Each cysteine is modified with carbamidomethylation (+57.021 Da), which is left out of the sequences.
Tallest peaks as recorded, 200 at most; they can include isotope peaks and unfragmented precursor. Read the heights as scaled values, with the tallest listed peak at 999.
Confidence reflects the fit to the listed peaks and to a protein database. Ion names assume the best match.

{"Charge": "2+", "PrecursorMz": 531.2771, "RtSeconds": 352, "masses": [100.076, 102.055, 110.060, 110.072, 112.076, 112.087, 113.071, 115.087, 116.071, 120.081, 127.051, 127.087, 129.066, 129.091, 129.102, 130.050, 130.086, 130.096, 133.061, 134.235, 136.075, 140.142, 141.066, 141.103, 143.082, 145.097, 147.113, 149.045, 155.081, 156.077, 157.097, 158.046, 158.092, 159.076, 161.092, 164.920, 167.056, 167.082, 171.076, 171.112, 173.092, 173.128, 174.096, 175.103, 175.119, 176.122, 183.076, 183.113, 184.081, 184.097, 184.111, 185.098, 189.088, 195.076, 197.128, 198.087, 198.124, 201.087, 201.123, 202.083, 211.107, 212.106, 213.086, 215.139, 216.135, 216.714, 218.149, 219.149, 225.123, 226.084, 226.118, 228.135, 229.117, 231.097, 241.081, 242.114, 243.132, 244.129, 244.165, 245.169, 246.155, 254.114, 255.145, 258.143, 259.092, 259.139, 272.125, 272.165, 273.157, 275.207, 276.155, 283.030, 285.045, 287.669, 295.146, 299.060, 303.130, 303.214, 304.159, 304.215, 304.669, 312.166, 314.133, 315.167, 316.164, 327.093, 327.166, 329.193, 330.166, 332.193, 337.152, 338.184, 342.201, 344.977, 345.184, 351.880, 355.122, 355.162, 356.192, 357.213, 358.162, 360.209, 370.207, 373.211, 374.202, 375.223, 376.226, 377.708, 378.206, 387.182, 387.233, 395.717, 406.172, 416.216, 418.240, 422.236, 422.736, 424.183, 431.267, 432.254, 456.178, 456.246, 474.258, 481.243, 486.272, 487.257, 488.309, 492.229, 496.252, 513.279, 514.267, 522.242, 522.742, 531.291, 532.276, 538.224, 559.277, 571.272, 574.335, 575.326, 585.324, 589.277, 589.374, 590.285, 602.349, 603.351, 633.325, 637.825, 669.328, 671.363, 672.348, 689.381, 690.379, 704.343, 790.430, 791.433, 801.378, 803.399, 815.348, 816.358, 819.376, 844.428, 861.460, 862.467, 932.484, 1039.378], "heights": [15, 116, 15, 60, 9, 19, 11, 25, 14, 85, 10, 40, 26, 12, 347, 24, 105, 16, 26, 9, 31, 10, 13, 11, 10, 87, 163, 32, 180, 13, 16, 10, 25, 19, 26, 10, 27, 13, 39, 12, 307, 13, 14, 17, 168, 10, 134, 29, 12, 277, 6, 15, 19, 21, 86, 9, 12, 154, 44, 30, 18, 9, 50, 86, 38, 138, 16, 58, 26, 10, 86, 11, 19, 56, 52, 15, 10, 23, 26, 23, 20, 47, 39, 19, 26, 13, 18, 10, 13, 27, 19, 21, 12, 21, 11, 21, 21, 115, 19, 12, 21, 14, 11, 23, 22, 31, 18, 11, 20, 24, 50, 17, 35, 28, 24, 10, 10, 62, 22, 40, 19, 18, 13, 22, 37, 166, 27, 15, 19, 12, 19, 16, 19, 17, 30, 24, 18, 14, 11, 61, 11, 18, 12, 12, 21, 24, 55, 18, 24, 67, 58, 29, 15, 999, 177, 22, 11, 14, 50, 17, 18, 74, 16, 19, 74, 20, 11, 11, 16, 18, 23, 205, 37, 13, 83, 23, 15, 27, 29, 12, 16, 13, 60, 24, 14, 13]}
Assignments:
- 147.113: y1
- 375.223: y2
- 488.309: y3
- 602.349: y4
- 689.381: y5
- 790.430: y6
- 395.717: y6 2+
- 861.460: y7
- 201.087: b2
- 272.125: b3
- 129.102: y1-H2O
- 130.086: y1-NH3
- 357.213: y2-H2O
- 585.324: y4-NH3
- 422.236: y7-H2O 2+
- 183.076: b2-H2O
- 254.114: b3-H2O
- 355.162: b4-H2O
- 102.055: a1
- 173.092: a2
- 244.129: a3
- 303.130: internal-TSN
- 315.167: internal-SNL
- 416.216: internal-TSNL
- 456.246: internal-NLK[+100.0160]
- 174.096: a2 isotope
- 184.081: b2-H2O isotope
- 376.226: y2 isotope
- 422.736: y7-H2O 2+ isotope
- 603.351: y4 isotope
- 690.379: y5 isotope
- 791.433: y6 isotope
- 862.467: y7 isotope
Leading candidate: EAATSNLK[+100.0160]K, almost certain
Modified residues: succinylation on K8
Calculated mass: 1060.5401 Da
Share of listed intensity explained: 31%
Backbone bonds with an ion: 7 of 8
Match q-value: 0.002
Organism: Mus musculus
Measured neutral mass: 1060.540 Da

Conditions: The sample derives from Mus musculus. The study asks how lysine succinylation of brain proteins changes after intracerebral hemorrhage in mice. Hemorrhage was induced by collagenase injection into the left striatum, with saline-injected sham controls. Brain tissue was taken 3 days later for label-free quantitative succinylproteomics, with three biological replicates per group. Brain tissue lysed in urea buffer with nicotinamide and trichostatin A, trypsin-digested, succinyllysine peptides enriched with antibody beads, C18 ZipTip desalting; EASY-nLC 1200 reverse-phase gradient, Q Exactive HF(-X) data-dependent HCD, label-free quantification. Recorded for this sample: strain: C57BL/6; material: brain tissue; treatment: sham (saline injection); time: 3 days after surgery; extract: succinyllysine-enriched peptides. The enzyme used for digestion was trypsin. The spectra come from Q Exactive HF, and fragmentation was by HCD.